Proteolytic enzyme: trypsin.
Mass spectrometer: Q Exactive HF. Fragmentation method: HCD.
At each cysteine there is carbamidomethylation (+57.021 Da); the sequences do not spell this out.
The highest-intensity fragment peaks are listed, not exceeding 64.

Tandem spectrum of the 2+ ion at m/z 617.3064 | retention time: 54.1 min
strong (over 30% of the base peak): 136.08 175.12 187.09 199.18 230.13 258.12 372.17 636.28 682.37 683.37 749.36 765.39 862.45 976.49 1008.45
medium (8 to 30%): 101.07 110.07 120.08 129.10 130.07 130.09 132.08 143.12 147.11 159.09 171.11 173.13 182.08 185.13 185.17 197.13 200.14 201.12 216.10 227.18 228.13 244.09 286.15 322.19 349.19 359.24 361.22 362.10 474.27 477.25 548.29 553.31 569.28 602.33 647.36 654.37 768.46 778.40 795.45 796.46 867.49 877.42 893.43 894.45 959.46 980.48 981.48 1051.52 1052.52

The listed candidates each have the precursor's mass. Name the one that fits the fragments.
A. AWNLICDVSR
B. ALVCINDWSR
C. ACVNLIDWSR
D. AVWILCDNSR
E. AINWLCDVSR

A, AWNLICDVSR. Totals of matched b and y ions: 8 for A, 2 for B, 1 for C, 3 for D and 5 for E.

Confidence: confident, 99%
Labelled peaks: 175.12 is y(1) | 361.22 is y(3) | 636.28 is y(5) | 749.36 is y(6) | 862.45 is y(7) | 976.49 is y(8) | 258.12 is b(2) | 372.17 is b(3) | 959.46 is y(8)-NH3 | 230.13 is a(2) | 159.09 is imm W
Further peaks fit a co-eluting peptide: REPWLLASQYQDAIR/3 at m/z 615.99, with 286.15 is b(2) | 359.24 is y(3) | 474.27 is y(4) | 569.28 is b(4) | 602.33 is y(5) | 682.37 is b(5) | 765.39 is y(6) | 795.45 is b(6) | 980.48 is y(8) | 1051.52 is y(9)